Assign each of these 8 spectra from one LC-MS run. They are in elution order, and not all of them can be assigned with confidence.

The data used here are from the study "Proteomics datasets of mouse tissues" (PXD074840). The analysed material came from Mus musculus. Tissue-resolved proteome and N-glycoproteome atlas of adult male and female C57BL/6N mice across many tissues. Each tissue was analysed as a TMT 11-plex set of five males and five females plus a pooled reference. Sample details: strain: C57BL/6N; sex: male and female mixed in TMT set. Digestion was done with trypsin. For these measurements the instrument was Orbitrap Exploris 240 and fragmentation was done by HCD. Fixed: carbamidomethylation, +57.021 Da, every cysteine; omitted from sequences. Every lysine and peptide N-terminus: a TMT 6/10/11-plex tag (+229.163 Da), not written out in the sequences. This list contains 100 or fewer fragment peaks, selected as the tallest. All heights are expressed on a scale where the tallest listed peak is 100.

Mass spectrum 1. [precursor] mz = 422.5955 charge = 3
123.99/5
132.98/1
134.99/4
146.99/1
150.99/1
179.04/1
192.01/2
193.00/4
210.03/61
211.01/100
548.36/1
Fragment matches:
548.36 y3
Interpretation: HTHITAK, tentative, 60%

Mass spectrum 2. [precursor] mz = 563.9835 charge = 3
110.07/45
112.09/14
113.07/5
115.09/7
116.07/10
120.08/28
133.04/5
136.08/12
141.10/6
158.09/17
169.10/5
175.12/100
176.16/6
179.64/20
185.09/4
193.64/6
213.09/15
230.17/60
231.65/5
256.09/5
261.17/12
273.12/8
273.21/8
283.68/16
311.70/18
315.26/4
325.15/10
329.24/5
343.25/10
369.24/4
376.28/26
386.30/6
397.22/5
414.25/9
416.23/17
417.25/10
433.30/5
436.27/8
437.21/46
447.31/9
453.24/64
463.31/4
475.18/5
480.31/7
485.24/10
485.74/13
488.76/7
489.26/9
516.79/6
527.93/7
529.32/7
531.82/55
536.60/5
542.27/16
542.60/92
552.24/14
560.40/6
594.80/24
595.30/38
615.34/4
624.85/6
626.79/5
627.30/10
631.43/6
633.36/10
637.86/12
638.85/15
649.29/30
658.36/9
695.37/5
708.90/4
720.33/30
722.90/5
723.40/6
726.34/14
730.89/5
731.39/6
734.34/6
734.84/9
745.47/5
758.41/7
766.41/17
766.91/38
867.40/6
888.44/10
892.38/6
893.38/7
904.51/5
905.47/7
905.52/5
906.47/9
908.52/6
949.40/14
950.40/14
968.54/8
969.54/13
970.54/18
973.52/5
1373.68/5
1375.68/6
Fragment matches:
175.12 y1
414.25 y4
516.79 y7²⁺
637.86 y9²⁺
695.37 y10²⁺
416.23 b2
529.32 b3
658.36 b4
638.85 b7²⁺
722.90 b9²⁺
158.09 y1-NH3
397.22 y4-NH3
273.21 a1
112.09 imm. R-NH3
133.04 imm. C(cam)
230.17 intact tag
723.40 b9²⁺ 13C
Interpretation: ADLECTKPAAR, confident, 99%
Modified residues: only the fixed ones
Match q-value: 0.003
Protein: Complement C3 (C3, P01027)
Order not shown by the fragments: C5-K7, P8-A9
Probably co-isolated: RYTM[+15.9949]GDAPDFDR, charge 3, m/z 563.60; its peaks: y3 437.21, y4 552.24, y5 649.29, y6 720.33, y8 892.38

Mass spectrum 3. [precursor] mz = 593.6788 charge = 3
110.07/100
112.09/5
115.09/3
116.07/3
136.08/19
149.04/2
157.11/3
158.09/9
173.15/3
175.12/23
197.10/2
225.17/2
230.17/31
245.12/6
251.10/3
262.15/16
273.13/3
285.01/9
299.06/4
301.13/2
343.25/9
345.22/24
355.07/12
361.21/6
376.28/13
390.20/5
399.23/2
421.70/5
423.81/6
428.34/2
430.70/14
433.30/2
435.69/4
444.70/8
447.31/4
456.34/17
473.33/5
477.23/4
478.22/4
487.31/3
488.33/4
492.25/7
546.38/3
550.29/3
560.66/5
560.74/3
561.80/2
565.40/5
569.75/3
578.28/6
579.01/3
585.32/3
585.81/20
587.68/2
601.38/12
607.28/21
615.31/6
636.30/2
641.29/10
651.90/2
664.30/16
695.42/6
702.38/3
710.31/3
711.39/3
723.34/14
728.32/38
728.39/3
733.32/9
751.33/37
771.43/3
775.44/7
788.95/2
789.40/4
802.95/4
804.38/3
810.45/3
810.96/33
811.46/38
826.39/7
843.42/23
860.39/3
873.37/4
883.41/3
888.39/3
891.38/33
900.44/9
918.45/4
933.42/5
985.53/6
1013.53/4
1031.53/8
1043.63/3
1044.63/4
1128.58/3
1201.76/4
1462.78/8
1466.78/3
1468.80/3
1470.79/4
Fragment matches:
376.28 y1
423.81 y3²⁺
488.33 y4²⁺
1201.76 y6
601.38 y6²⁺
651.90 y7²⁺
695.42 y8²⁺
390.20 b1
477.23 b2
578.28 b3
804.38 b5
933.42 b6
702.38 b8²⁺
550.29 a3
587.68 precursor-H2O³⁺
230.17 intact tag
Interpretation: CSTPEEIKK, fairly confident, 90%
Modified residues: only the fixed ones
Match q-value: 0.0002
Protein: Destrin (Dstn, Q9R0P5)
Order not shown by the fragments: P4-E5, I7-K8

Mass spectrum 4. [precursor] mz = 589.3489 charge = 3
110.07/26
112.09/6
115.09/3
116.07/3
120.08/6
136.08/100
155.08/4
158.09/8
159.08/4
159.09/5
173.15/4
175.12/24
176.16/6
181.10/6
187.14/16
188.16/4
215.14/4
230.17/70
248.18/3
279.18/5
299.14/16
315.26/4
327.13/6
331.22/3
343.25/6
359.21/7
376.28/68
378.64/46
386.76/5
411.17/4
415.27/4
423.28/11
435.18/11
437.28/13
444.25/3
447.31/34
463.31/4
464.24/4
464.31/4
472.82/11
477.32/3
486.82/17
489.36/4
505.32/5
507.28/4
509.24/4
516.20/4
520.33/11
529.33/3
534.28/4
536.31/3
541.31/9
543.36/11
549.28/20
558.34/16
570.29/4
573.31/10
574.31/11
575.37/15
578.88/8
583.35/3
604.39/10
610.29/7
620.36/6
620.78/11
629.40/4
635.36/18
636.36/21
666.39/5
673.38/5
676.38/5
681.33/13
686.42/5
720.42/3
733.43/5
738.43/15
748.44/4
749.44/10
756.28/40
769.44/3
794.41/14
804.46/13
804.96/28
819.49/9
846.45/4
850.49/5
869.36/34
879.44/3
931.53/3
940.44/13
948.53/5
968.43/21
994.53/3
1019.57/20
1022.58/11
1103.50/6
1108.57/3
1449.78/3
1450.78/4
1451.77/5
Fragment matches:
175.12 y1
509.24 y5
610.29 y6
681.33 y7
794.41 y8
994.53 y10
1108.57 y11
386.76 b3²⁺
437.28 b4²⁺
486.82 b5²⁺
543.36 b6²⁺
578.88 b7²⁺
629.40 b8²⁺
686.42 b10²⁺
158.09 y1-NH3
583.35 precursor-H2O³⁺
112.09 imm. R-NH3
136.08 imm. Y
230.17 intact tag
Interpretation: AKNTVIATGGYGR, confident, 99%
Modified residues: only the fixed ones
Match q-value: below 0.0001
Protein: Succinate dehydrogenase [ubiquinone] flavoprotein subunit, mitochondrial (Sdha, Q8K2B3)
Order not shown by the fragments: A1-K2, Y11-G12

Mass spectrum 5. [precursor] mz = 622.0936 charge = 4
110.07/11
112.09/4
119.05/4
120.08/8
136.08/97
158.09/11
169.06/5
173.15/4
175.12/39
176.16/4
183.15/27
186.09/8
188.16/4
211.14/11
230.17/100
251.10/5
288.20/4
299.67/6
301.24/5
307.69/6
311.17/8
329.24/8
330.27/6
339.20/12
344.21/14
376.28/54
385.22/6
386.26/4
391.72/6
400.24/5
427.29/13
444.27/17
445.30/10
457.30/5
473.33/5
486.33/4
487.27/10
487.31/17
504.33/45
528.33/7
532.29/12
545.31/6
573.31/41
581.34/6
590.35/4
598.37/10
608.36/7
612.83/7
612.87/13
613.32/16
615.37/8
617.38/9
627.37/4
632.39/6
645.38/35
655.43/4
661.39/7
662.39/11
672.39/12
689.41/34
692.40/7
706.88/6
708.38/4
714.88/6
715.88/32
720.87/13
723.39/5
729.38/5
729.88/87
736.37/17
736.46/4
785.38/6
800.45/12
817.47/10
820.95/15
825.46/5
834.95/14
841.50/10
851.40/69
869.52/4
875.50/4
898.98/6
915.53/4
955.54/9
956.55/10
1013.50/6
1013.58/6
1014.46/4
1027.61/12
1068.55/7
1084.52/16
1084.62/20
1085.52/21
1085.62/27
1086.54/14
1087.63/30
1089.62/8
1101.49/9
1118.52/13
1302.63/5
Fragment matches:
376.28 y1
504.33 y2
632.39 y3
689.41 y4
817.47 y5
1027.61 y7
736.46 y9²⁺
875.50 y11²⁺
329.24 b1
444.27 b2
573.31 b3
736.37 b4
851.40 b5
1014.46 b6
1101.49 b7
729.88 b8²⁺
834.95 b10²⁺
898.98 b11²⁺
486.33 y2-H2O
487.31 y2-NH3
615.37 y3-NH3
672.39 y4-NH3
800.45 y5-NH3
720.87 b8-H2O²⁺
301.24 a1
545.31 a3
708.38 a4
158.09 int. QG-CO
183.15 int. PI-CO
186.09 int. QG
211.14 int. PI
251.10 int. YS
339.20 int. PIQ
427.29 int. SK-H2O
445.30 int. SK
590.35 int. YSK-H2O
608.36 int. YSK
655.43 int. SKPI
723.39 int. DYSK
136.08 imm. Y
230.17 intact tag
Interpretation: VDEYDYSKPIQGQQK, confident, 99%
Modified residues: only the fixed ones
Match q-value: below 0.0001
Protein: Succinate dehydrogenase [ubiquinone] flavoprotein subunit, mitochondrial (Sdha, Q8K2B3)
Order not shown by the fragments: P9-I10

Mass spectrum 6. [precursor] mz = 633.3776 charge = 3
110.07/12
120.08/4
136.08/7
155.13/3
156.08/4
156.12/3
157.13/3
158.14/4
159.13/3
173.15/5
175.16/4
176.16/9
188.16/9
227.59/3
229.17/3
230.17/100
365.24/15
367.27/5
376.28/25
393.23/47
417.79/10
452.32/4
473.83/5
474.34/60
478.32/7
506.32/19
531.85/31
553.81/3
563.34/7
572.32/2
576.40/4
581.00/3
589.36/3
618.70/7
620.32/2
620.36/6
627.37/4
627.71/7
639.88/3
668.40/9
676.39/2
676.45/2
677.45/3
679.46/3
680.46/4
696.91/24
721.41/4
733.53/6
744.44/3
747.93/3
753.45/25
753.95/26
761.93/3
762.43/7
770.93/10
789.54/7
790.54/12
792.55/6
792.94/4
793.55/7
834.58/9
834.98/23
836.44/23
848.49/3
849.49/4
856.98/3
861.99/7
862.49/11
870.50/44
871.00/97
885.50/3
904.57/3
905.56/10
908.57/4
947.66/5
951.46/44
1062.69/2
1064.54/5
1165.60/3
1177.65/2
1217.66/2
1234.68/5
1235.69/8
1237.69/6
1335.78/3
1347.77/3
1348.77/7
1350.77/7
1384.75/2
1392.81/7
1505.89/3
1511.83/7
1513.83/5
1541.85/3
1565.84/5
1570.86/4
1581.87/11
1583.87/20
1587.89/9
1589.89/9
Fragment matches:
376.28 y1
733.53 y2
367.27 y2²⁺
834.58 y3
417.79 y3²⁺
947.66 y4
474.34 y4²⁺
1062.69 y5
531.85 y5²⁺
589.36 y6²⁺
639.88 y7²⁺
1335.78 y8
668.40 y8²⁺
1392.81 y9
696.91 y9²⁺
1505.89 y10
753.45 y10²⁺
393.23 b1
506.32 b2
563.34 b3
620.36 b4
721.41 b5
836.44 b6
951.46 b7
1064.54 b8
1165.60 b9
761.93 b10²⁺
744.44 y10-H2O²⁺
365.24 a1
478.32 a2
627.37 precursor-H2O³⁺
627.71 precursor-NH3³⁺
136.08 imm. Y
230.17 intact tag
753.95 y10²⁺ 13C
Interpretation: YLGGTDDLTKK, confident, 99%
Modified residues: only the fixed ones
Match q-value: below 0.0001
Protein: Carboxylesterase 1D (Ces1d, Q8VCT4)
Order not shown by the fragments: none

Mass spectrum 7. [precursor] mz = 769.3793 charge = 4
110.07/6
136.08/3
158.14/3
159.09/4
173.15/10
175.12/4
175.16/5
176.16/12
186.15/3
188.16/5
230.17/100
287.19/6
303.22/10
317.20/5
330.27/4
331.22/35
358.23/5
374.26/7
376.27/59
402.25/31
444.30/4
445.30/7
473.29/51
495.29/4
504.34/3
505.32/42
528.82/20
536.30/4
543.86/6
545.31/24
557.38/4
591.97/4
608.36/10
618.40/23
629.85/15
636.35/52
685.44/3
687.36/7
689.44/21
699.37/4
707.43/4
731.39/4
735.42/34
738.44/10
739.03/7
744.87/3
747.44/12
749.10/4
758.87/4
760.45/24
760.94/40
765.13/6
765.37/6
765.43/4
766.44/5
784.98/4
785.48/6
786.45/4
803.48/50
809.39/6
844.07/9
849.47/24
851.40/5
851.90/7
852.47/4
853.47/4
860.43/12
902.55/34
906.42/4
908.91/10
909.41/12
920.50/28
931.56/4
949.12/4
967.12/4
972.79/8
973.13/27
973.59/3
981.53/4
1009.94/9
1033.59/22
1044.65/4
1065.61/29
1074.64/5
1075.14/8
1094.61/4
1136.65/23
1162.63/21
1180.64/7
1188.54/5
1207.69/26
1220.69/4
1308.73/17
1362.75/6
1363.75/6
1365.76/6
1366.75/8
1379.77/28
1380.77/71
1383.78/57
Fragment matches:
376.27 y1
536.30 y2
699.37 y3
528.82 y4²⁺
629.85 y6²⁺
687.36 y7²⁺
744.87 y8²⁺
809.39 y9²⁺
591.97 y10³⁺
739.03 y14³⁺
844.07 y16³⁺
317.20 b1
545.31 b3
731.39 b4
860.43 b5
851.40 b12²⁺
908.91 b13²⁺
1009.94 b15²⁺
765.13 precursor-NH3⁴⁺
136.08 imm. Y
159.09 imm. W
230.17 intact tag
765.37 precursor-NH3⁴⁺ 13C
851.90 b12²⁺ 13C
909.41 b13²⁺ 13C
Interpretation: SLDWENPTEREDDSDKYCK, confident, 99%
Modified residues: only the fixed ones
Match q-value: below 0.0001
Protein: Glycogen debranching enzyme (Agl, F8VPN4)
Order not shown by the fragments: L2-D3, N6-E9, S14-D15
Probably co-isolated: TAAYVNAIEK, charge 2, m/z 769.45; its peaks: b2 402.25, b3 473.29, y2 505.32, y3 618.40, b4 636.35, y4 689.44, b5 735.42, y5 803.48, b6 849.47, y6 902.55, b7 920.50, b8 1033.59, y7 1065.61, y8 1136.65, b9 1162.63, y9 1207.69

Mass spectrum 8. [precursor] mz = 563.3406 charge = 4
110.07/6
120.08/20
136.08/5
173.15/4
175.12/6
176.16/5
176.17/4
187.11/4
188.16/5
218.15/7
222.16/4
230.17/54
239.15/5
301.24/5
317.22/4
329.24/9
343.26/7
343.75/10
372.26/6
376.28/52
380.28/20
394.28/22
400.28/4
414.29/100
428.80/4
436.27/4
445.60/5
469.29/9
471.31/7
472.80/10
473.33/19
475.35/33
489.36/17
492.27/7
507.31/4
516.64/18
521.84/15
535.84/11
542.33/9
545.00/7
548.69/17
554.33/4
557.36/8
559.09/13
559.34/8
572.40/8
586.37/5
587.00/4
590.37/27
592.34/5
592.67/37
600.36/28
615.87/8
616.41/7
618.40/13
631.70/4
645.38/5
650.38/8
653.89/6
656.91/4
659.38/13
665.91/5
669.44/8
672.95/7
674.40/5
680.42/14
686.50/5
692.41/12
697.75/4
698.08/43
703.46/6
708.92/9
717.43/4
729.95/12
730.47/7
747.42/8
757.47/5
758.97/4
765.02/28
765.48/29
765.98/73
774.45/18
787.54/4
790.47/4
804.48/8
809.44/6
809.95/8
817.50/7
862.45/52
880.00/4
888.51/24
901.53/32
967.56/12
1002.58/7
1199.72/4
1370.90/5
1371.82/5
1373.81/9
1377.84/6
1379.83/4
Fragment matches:
376.28 y1
475.35 y2
590.37 y3
703.46 y4
817.50 y5
653.89 y9²⁺
343.26 b1
472.80 b4²⁺
445.60 b7³⁺
717.43 b8²⁺
774.45 b9²⁺
516.64 b9³⁺
554.33 b10³⁺
888.51 b11²⁺
592.67 b11³⁺
645.38 y9-NH3²⁺
542.33 b5-NH3²⁺
615.87 b6-NH3²⁺
659.38 b7-NH3²⁺
708.92 b8-NH3²⁺
880.00 b11-NH3²⁺
559.09 precursor-NH3⁴⁺
120.08 imm. F
230.17 intact tag
559.34 precursor-NH3⁴⁺ 13C
Interpretation: LEKDRFSVNLDVK, confident, 99%
Modified residues: only the fixed ones
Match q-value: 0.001
Protein: Alpha-crystallin B chain (Cryab, P23927)
Order not shown by the fragments: E2-D4, R5-S7
Probably co-isolated: VKTPWELK, charge 3, m/z 563.36; its peaks: y2 489.36, y3 618.40, b2 686.50, b3 787.54, y4 804.48, y5 901.53, y6 1002.58, b6 1199.72